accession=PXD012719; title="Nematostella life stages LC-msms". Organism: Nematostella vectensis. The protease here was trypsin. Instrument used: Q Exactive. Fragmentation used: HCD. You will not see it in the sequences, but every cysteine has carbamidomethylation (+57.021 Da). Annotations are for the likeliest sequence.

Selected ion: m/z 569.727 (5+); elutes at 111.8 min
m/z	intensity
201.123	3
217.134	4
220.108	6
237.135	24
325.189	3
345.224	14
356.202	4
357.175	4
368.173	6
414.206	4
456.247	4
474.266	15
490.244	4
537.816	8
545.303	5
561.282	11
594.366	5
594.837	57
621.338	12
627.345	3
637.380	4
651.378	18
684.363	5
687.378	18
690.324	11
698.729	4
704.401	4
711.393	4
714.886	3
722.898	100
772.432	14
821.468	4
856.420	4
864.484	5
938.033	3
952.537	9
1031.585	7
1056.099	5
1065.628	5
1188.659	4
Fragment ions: int LS = 201.123; b2 = 237.135; int PIN = 325.189; y3 = 345.224; int VAGE = 357.175; b3 = 368.173; int AGER = 414.206; y4 = 474.266; b9(2+) = 537.816; b10(2+) = 594.837; y5 = 621.338; b11(2+) = 651.378; y12(2+) = 687.378; b19(3+) = 704.401; y13(2+) = 722.898; y14(2+) = 772.432; b7 = 864.484; y9 = 1031.585; b19(2+) = 1056.099; b10 = 1188.659
Hits: {"VHMNLLRPINIVAGERPLSIFEAVR": 0.99}
Molecular formula: C128H214N38O33S | Theoretical neutral mass: 2843.5956 Da | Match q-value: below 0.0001 | Protein: Uncharacterized protein (NEMVEDRAFT_v1g103035, A7S3I3)